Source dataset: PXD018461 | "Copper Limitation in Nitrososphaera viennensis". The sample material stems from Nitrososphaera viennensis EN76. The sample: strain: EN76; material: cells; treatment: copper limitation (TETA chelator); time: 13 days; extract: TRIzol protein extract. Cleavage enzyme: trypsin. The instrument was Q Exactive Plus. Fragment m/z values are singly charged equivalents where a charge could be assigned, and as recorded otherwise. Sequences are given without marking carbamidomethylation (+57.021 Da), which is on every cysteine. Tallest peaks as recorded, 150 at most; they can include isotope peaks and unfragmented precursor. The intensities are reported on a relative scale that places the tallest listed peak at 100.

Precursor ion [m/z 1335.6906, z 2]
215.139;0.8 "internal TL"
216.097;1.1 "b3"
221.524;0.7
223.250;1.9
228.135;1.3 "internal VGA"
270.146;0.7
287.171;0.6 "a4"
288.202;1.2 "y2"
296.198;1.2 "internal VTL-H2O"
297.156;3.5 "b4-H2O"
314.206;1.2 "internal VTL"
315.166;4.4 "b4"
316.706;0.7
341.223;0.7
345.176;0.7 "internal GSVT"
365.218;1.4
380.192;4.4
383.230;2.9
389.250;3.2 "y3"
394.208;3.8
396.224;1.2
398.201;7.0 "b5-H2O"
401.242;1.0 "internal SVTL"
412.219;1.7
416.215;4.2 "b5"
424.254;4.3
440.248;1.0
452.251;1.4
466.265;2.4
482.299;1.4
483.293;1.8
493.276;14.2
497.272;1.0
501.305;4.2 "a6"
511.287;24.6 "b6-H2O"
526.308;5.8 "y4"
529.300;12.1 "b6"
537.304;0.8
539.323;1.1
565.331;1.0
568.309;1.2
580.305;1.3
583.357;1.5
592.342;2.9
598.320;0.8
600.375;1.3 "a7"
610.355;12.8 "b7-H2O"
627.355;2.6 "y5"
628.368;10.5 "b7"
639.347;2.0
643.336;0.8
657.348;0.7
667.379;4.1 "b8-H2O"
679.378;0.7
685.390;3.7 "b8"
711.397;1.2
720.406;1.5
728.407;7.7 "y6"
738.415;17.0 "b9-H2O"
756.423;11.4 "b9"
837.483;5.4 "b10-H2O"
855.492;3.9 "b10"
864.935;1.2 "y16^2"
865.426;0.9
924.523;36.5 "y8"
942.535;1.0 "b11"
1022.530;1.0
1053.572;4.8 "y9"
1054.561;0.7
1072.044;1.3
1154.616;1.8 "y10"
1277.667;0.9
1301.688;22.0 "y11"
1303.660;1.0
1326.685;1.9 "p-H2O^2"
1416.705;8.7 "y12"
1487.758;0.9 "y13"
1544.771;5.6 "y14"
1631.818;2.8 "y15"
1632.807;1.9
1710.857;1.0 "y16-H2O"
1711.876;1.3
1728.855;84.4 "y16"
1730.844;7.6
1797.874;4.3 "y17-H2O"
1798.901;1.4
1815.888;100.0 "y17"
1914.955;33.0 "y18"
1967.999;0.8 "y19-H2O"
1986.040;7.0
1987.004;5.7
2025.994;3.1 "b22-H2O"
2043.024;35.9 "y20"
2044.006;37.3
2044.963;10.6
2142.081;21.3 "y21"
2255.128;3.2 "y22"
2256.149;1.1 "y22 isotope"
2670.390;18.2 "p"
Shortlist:
  AGSVTLVGAVSPSGADFTEPVTTHTIR (prob. 0.99)
Elemental formula: C116H188N32O40
Calculated mass: 2669.3661 Da
Precursor mass error: +0.2 ppm
Intensity explained: 79%
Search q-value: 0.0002
Protein's organism: Nitrososphaera viennensis
Order not shown by the fragments: A1-S3, P20-V21, I26-R27